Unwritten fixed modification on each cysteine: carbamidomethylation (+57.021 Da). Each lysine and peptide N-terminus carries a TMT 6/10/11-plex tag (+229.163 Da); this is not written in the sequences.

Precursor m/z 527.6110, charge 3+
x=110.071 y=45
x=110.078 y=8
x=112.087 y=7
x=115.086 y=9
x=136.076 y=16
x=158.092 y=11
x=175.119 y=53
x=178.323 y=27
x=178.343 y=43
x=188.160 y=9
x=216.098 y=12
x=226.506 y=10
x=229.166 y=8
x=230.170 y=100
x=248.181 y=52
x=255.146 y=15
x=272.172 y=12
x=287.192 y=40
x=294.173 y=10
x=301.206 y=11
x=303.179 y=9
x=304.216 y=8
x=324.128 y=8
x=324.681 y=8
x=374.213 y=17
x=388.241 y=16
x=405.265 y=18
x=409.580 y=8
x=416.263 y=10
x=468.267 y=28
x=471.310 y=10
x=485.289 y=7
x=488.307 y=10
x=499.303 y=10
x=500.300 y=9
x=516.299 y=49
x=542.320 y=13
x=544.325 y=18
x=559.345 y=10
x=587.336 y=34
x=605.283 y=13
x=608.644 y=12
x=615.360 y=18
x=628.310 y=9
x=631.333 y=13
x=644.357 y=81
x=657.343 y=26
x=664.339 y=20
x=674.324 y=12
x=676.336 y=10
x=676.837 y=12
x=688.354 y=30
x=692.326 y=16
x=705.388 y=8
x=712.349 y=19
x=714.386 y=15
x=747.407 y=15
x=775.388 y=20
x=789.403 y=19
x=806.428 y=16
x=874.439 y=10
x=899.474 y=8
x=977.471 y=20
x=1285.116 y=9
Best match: ASQAGMTGYGRPR
Assignment confidence: very strong
Alternative assignments: none in contention
Chemical formula: C63[13C]4H110N21[15N]O20S; From protein: Transgelin (TAGLN, Q01995); Residues: 185-197; Taxon: Homo sapiens; Peptide ends: one end was not made by the enzyme
Fragment ions: 230.170 -> intact tag; 644.357 -> b5; 175.119 -> y1; 516.299 -> b3; 587.336 -> b4; 688.354 -> y6-NH3; 468.267 -> y4-NH3; 977.471 -> y9-NH3; 775.388 -> b6; 789.403 -> y7-NH3; 136.076 -> immonium Y; 388.241 -> b2; 806.428 -> y7; 747.407 -> a6; 255.146 -> y2-NH3; 631.333 -> y5-NH3; 272.172 -> y2; 158.092 -> y1-NH3; 301.206 -> b1; 488.307 -> a3; 705.388 -> y6; 324.681 -> y5++; 112.087 -> immonium R-NH3; 485.289 -> y4

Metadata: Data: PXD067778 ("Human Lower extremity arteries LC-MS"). The sample derives from Homo sapiens. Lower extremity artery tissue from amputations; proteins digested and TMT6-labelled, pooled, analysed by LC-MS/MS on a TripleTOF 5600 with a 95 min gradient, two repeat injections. Recorded for this sample: material: lower extremity artery. The enzyme used for digestion was trypsin. Spectra were acquired by HCD fragmentation; the instrument was TripleTOF 5600.